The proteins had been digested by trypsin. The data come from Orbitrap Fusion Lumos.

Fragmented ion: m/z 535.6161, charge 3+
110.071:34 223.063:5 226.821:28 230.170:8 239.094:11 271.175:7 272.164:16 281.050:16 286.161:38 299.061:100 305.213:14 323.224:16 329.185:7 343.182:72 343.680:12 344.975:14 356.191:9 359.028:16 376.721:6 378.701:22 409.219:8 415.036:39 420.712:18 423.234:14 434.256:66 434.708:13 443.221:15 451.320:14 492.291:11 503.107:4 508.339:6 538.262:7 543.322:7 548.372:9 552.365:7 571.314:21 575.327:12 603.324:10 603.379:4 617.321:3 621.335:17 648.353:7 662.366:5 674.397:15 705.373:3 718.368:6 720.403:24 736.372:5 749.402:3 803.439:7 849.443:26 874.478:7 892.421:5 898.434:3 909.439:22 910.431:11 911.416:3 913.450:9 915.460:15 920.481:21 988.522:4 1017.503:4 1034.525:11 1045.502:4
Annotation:
imm H 110.071
y2-NH3 271.175
b2++ 286.161
whole tag 305.213
b3++ 343.182
b4++ 378.701
b1 434.256
b5-NH3++ 434.708
b5++ 443.221
y4 492.291
a2 543.322
b2 571.314
y5-H2O 603.324
y5 621.335
y6 720.403
y7 849.443
y8 920.481
y9-NH3 1017.503
y9 1034.525
Interpretation: [TMTpro]-EHNAEVT[Formyl]GFIR
Posterior probability: 90%
Other contenders: none found
Mods: a TMTpro tag on the N-terminus and formylation on T7
Chemical formula: C64[13C]7H110N18[15N]2O22
Error: -0.9 ppm
Backbone bonds with an ion: 7 of 10
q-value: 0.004
Observed mass: 1603.826 Da